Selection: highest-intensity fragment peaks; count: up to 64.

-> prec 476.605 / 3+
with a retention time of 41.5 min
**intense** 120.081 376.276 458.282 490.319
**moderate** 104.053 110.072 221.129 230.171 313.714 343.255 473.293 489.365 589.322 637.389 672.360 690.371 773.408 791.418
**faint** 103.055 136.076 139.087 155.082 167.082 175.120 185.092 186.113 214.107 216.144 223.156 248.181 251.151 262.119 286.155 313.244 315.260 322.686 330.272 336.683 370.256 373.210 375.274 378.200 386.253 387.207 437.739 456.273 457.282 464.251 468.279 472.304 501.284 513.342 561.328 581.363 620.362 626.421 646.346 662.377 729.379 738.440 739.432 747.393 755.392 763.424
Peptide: [TMT6plex]-IDMTTFNK[TMT6plex] (confidence 0.99)
PTMs: a TMT 6/10/11-plex tag on the N-terminus and a TMT 6/10/11-plex tag on K8
Monoisotopic mass: 1426.7896 Da
Share of listed intensity explained: 72%
Backbone bonds with an ion: 7 of 7
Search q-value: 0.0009
Protein: Protein delta homolog 1 (Dlk1, O70534)
Location: 369-376
Precursor neutral mass: 1426.793 Da
Order taken from the database: none
Identified fragments:
| m/z | ion |
|---|---|
| 120.081 | imm(F) |
| 490.319 | y2 |
| 458.282 | b2 |
| 376.276 | y1 |
| 230.171 | intact tag |
| 589.322 | b3 |
| 637.389 | y3 |
| 672.360 | b4-18 |
| 773.408 | b5-18 |
| 690.371 | b4 |
| 791.418 | b5 |
| 473.293 | y2-17 |
| 104.053 | imm(M) |
| 343.255 | b1 |
| 738.440 | y4 |
| 662.377 | a4 |
| 315.260 | a1 |
| 561.328 | a3 |
| 763.424 | a5 |
| 620.362 | y3-17 |
| 262.119 | int(FN) |

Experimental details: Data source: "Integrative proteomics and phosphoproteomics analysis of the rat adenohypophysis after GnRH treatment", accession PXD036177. Sampled organism(s): Rattus norvegicus. Sample conditions: material: adenohypophysis; multiplexed conditions: negative control and GnRH (gonadorelin) treated. Cleaved with trypsin. Precursors were fragmented using HCD; instrument: Q Exactive HF.